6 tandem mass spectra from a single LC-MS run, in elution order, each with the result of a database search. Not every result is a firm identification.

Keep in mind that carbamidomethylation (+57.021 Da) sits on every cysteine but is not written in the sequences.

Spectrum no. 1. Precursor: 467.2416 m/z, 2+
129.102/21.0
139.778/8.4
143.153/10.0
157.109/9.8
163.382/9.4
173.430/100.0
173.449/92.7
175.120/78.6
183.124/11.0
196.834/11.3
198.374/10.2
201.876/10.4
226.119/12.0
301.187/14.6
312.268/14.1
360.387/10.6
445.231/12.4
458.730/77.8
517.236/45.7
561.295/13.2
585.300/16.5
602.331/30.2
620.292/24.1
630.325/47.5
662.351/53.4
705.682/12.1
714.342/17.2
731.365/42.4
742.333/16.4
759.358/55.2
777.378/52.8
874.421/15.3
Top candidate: RDTSGLER (0.99)
Modified residues: none
Molecular formula: C36H64N14O15
Theoretical neutral mass: 932.4676 Da
Precursor mass error: +1.2 ppm
Matched intensity: 50%
Marked peaks: 175.12 y1; 561.30 y5; 662.35 y6; 777.38 y7; 517.24 b5; 630.33 b6; 759.36 b7; 157.11 y1-H2O; 742.33 b7-NH3; 602.33 a6; 458.73 p-NH3++

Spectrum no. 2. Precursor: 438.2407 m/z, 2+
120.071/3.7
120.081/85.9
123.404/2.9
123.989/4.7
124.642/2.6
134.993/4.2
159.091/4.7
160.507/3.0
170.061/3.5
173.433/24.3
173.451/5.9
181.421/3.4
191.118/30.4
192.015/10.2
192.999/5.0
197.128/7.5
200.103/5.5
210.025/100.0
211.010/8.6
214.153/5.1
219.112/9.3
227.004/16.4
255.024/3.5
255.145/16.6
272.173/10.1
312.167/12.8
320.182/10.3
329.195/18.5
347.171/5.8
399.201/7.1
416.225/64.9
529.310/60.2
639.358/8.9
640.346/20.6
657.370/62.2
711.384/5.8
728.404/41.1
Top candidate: FAQLSGPR (0.99)
Modified residues: none
Molecular formula: C39H62N12O11
Theoretical neutral mass: 874.4661 Da
Precursor mass error: +0.9 ppm
Matched intensity: 68%
Marked peaks: 272.17 y2; 329.20 y3; 416.23 y4; 529.31 y5; 657.37 y6; 728.40 y7; 219.11 b2; 347.17 b3; 255.15 y2-NH3; 312.17 y3-NH3; 399.20 y4-NH3; 200.10 y4-NH3++; 639.36 y6-H2O; 640.35 y6-NH3; 320.18 y6-H2O++; 711.38 y7-NH3; 191.12 a2; 120.08 imm(F)

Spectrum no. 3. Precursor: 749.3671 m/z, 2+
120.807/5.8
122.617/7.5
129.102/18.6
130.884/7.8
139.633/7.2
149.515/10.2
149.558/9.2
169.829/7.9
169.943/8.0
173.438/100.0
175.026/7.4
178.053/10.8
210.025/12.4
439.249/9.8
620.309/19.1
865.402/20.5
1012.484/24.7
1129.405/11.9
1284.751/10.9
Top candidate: KEDIFASSPMSGTK (0.60) / something else (0.40)
Marked peaks: 620.31 y6; 865.40 y9; 1012.48 y10; 129.10 y1-H2O

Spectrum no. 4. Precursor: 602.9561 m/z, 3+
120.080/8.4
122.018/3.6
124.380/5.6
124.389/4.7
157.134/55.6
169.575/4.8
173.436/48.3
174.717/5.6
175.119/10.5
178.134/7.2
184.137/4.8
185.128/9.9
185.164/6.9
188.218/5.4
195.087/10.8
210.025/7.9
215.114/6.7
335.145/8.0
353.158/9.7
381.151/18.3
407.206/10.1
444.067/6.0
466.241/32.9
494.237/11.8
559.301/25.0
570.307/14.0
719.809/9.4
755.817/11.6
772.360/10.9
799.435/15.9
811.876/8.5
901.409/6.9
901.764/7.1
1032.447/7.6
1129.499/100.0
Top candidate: AIIADGHPMESDTFFR (0.99)
Modified residues: none
Molecular formula: C80H119N21O25S
Theoretical neutral mass: 1805.8407 Da
Precursor mass error: +3.2 ppm
Matched intensity: 52%
Marked peaks: 175.12 y1; 570.31 y4; 772.36 y6; 901.41 y7; 1032.45 y8; 1129.50 y9; 719.81 y12++; 811.88 y14++; 185.13 b2; 157.13 a2; 195.09 internal GH; 381.15 internal ADGH; 120.08 imm(F)

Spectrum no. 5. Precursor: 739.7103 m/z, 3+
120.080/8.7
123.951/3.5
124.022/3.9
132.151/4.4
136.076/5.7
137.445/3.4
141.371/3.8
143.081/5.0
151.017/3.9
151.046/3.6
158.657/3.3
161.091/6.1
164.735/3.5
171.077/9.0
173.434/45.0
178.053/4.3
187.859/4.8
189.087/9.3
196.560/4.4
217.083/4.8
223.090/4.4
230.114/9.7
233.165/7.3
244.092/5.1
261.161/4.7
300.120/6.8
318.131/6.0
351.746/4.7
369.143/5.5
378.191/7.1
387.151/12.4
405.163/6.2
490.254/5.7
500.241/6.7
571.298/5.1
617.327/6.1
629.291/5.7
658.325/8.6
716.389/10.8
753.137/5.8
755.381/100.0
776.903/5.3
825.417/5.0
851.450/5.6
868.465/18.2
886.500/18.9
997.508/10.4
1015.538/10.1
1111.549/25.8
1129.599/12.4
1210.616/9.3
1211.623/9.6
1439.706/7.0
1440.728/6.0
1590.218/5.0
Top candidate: STESIFLTQVNELPSSTAHR (0.99)
Modified residues: none
Molecular formula: C95H153N27O34
Theoretical neutral mass: 2216.1073 Da
Precursor mass error: +0.8 ppm
Matched intensity: 61%
Marked peaks: 571.30 y5; 658.33 y6; 755.38 y7; 378.19 y7++; 868.47 y8; 997.51 y9; 1111.55 y10; 1210.62 y11; 1439.71 y13; 776.90 y14++; 189.09 b2; 318.13 b3; 405.16 b4; 851.45 y8-NH3; 490.25 y9-H2O++; 171.08 b2-H2O; 300.12 b3-H2O; 387.15 b4-H2O; 500.24 b5-H2O; 161.09 a2; 217.08 internal ES; 230.11 internal TQ; 233.17 internal IF-CO; 244.09 internal NE; 261.16 internal IF; 120.08 imm(F); 1211.62 y11 isotope

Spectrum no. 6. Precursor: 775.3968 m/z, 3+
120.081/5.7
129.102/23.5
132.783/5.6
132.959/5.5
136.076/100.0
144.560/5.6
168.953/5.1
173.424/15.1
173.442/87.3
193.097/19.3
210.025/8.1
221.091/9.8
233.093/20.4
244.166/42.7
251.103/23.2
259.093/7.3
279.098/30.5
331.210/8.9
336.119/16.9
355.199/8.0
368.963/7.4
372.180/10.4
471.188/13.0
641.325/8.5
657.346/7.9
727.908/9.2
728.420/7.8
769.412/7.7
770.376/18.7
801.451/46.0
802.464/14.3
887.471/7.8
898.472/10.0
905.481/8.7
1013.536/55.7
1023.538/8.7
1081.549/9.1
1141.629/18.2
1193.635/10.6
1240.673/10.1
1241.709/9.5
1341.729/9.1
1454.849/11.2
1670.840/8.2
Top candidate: YDGYEELLTVKPDPAFLEPK (0.90)
Modified residues: none
Molecular formula: C109H162N22O34
Theoretical neutral mass: 2323.1624 Da
Precursor mass error: +2.7 ppm
Matched intensity: 62%
Marked peaks: 244.17 y2; 801.45 y7; 1013.54 y9; 1141.63 y10; 1240.67 y11; 1341.73 y12; 1454.85 y13; 727.91 y13++; 1023.54 y18++; 279.10 b2; 336.12 b3; 129.10 y1-H2O; 355.20 y3-H2O; 898.47 y8-H2O; 251.10 a2; 193.10 internal GY-CO; 221.09 internal GY; 259.09 internal EE; 372.18 internal EEL; 641.33 internal PDPAFL; 120.08 imm(F); 136.08 imm(Y)

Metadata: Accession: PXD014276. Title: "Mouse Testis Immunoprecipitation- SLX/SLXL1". Taxonomy: Mus musculus. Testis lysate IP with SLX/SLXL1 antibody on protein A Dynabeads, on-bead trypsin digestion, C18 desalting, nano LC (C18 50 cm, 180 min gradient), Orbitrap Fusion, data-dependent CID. Sample details: material: testis lysate; treatment: SLX/SLXL1 antibody immunoprecipitation. The protease here was trypsin. Fragment ions were generated by HCD.